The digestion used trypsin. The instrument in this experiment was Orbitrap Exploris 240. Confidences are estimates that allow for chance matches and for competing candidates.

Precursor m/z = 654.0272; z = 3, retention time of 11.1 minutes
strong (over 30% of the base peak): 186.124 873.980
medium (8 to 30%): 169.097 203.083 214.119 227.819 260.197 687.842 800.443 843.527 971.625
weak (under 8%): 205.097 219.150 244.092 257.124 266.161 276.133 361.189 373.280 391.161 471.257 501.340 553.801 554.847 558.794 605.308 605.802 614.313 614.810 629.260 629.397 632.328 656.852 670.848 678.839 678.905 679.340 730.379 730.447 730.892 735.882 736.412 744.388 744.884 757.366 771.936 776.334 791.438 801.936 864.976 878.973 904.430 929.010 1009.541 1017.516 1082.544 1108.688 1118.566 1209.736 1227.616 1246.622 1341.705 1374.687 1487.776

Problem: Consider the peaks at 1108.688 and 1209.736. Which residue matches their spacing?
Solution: Observed 101.048, residue mass 101.048, matched to threonine (T).

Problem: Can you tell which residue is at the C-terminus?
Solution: Residue: lysine (K).

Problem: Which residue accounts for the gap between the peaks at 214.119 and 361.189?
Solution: Subtraction gives 147.070, which matches the residue mass of phenylalanine (F) (147.068).

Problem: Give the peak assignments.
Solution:
260.197	y2 +IK
373.280	y3 +I
501.340	y4 +Q
629.397	y6 +GA
730.447	y7 +T
843.527	y8 +L
971.625	y9 +K
1108.688	y10 +H
554.847	y10²⁺
1209.736	y11 +T
678.905	y12²⁺ +F
736.412	y13²⁺ +D
771.936	y14²⁺ +A
800.443	y15²⁺ +G
873.980	y16²⁺ +F
214.119	b2 +NV
361.189	b3 +F
730.379	b14²⁺
791.438	y15-H2O²⁺
864.976	y16-H2O²⁺
186.124	a2
205.097	internal-FG
244.092	internal-GAD
257.124	internal-GAQ
266.161	internal-HK
276.133	internal-FGA
391.161	internal-FGAD

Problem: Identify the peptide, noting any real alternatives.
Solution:
1) NVFGADFTHKLTGAQIIK (0.99)

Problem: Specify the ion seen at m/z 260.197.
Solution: m/z 260.197 is assigned as y2, that is, the last 2 residues (IK), charge 1+.

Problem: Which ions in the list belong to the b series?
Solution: b2, b3 and b14.

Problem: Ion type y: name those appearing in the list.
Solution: y2, y3, y4, y6, y7, y8, y9, y10, y11, y12, y13, y14, y15 and y16.

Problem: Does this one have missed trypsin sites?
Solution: Total missed: 1 (after K10).